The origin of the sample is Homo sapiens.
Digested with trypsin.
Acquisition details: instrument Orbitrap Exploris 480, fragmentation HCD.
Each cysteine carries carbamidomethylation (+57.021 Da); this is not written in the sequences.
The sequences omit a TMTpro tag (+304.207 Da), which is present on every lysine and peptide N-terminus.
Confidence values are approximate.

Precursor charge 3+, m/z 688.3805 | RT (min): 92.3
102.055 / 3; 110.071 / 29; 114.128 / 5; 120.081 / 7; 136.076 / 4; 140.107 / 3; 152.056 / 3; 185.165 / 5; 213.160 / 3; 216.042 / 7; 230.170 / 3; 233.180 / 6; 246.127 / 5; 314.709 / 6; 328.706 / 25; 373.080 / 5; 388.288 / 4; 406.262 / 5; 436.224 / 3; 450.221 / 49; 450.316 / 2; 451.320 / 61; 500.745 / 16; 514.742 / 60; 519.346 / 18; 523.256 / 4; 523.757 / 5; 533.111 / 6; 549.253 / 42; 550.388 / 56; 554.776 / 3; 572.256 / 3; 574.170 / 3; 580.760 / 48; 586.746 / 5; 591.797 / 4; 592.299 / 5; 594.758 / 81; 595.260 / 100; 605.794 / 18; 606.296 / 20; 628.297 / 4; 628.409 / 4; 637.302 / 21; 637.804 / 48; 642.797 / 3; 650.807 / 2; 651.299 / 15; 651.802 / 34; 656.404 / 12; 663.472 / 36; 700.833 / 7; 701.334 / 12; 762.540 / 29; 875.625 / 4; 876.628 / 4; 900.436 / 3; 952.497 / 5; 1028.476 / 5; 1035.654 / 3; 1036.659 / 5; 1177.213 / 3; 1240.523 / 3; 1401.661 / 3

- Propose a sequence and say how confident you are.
  TLHY(ph)ECIVLVK
Confidence: near certain, 99%
Next best: none close

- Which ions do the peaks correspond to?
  [(102.055, "imm E"), (110.071, "imm H"), (136.076, "imm Y"), (185.165, "int IV-28"), (213.160, "int IV"), (216.042, "imm Y(ph)"), (328.706, "b3(2+)"), (373.080, "int Y(ph)E"), (406.262, "b1"), (450.221, "b4(2+)"), (451.320, "y1"), (514.742, "b5(2+)"), (519.346, "b2"), (533.111, "int Y(ph)EC"), (550.388, "y2"), (594.758, "b6(2+)"), (595.260, "b6(2+) isotope"), (628.409, "a3"), (651.299, "b7(2+)"), (656.404, "b3"), (663.472, "y3"), (700.833, "b8(2+)"), (762.540, "y4"), (875.625, "y5"), (876.628, "y5 isotope"), (1028.476, "b5"), (1035.654, "y6")]